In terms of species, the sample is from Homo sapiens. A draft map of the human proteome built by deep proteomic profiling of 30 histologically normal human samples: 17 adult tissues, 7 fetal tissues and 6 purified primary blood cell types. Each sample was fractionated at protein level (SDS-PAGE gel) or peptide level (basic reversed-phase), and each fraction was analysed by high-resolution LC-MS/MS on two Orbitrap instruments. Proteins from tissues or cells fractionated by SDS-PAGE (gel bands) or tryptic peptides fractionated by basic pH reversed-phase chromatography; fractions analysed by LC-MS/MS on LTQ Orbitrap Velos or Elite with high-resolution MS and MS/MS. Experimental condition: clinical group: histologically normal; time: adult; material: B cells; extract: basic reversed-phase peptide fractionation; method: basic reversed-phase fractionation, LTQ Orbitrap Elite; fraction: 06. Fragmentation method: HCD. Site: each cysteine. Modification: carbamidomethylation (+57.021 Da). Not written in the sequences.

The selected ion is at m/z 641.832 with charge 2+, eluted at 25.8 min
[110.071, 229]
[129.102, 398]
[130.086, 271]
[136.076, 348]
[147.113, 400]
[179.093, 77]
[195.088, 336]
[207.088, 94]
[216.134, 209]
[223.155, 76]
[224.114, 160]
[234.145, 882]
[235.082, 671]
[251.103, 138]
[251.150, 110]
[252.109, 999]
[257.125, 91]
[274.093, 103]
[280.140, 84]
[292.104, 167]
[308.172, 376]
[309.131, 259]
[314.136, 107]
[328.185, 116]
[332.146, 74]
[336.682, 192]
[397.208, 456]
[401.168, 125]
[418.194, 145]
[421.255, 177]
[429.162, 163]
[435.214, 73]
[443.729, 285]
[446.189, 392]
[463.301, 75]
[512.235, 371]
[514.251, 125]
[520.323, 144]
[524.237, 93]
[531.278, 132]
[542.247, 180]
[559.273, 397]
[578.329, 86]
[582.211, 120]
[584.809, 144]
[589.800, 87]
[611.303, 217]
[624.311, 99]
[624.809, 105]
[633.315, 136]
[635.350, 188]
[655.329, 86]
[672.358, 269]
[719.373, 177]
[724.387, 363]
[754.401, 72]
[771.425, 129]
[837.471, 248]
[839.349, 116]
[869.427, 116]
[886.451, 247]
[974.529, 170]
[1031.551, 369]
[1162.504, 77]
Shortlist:
  NHGHILVDYSK 0.99
Intensity explained: 86%; Bond coverage: 10 of 10; Source protein: Glucose-6-phosphate isomerase (GPI, P06744); Protein positions: 47-57; Stretches of unproven order: none
Annotated peaks: b2 at 252.109; y2 at 234.145; b2-NH3 at 235.082; y3 at 397.208; y1 at 147.113; y1-H2O at 129.102; b5 at 559.273; b4 at 446.189; internal-GHI at 308.172; y4 at 512.235; y9 at 1031.551; y6 at 724.387; Imm-Y at 136.076; internal-HG at 195.088; b8++ at 443.729; y1-NH3 at 130.086; b6 at 672.358; b3 at 309.131; y7 at 837.471; b8 at 886.451; Imm-H at 110.071; y5 at 611.303; y2-H2O at 216.134; b6++ at 336.682; b5-NH3 at 542.247; internal-GHIL at 421.255; y8 at 974.529; b3-NH3 at 292.104; b4-NH3 at 429.162; a2 at 224.114; a4 at 418.194; y10++ at 584.809; internal-YS at 251.103; parent-NH3++ at 633.315; a5 at 531.278; b7 at 771.425; b8-NH3 at 869.427; internal-LVD at 328.185; internal-HI at 251.150; b6-NH3 at 655.329; b5++ at 280.140; internal-HI-CO at 223.155; internal-HILV at 463.301; internal-HGH at 332.146; b8-NH3++ at 435.214; b7-NH3 at 754.401